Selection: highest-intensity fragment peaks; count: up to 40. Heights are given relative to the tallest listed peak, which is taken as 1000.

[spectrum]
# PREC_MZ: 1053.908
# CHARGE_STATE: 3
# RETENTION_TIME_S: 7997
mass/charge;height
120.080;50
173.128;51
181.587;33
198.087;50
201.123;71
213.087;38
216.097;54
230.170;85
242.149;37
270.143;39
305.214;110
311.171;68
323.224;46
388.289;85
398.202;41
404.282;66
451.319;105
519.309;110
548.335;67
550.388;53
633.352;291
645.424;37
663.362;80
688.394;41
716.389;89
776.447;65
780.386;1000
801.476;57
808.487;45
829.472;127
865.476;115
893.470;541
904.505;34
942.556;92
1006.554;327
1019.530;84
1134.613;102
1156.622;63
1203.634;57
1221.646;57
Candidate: (+304.21)-VDNM(+15.99)IIQSISLLDQLDK(+304.21)DINTF, 90%
Monoisotopic mass: 3158.7030 Da
Cleavages seen: 9 of 21
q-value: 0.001
Protein match: Nucleolar protein 56 (Nop56, Q9D6Z1)
Position in protein: 164-185
Organism: Mus musculus
Neutral mass: 3158.702 Da
Order not fixed by the main ion series: I9-L15, D16-F22
Marked peaks: imm. F 120.080; int(SI-CO) 173.128; int(QS-H2O) 198.087; int(SI) 201.123; int(QS) 216.097; int(IQ) 242.149; whole tag 305.214; b1 404.282; b2 519.309; int(DK(+304.21)) 548.335; b3 633.352; int(DK(+304.21)D) 663.362; b4-CH4SO 716.389; int(LDK(+304.21)D) 776.447; b4 780.386; b5-CH4SO 829.472; a5 865.476; b5 893.470; b6-CH4SO 942.556; b6 1006.554; b7 1134.613; y7 1156.622; b8-H2O 1203.634; b8 1221.646

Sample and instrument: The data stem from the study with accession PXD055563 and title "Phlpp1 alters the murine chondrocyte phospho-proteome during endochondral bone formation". The sample was taken from Mus musculus. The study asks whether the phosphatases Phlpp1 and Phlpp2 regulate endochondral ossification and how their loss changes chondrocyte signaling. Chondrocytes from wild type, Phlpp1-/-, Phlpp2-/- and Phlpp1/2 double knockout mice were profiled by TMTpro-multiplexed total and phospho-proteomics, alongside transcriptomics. Conditions of this sample: material: chondrocytes; extract: total protein (unenriched); fraction: 08. Digest: trypsin. MS/MS acquired on Orbitrap Fusion Lumos.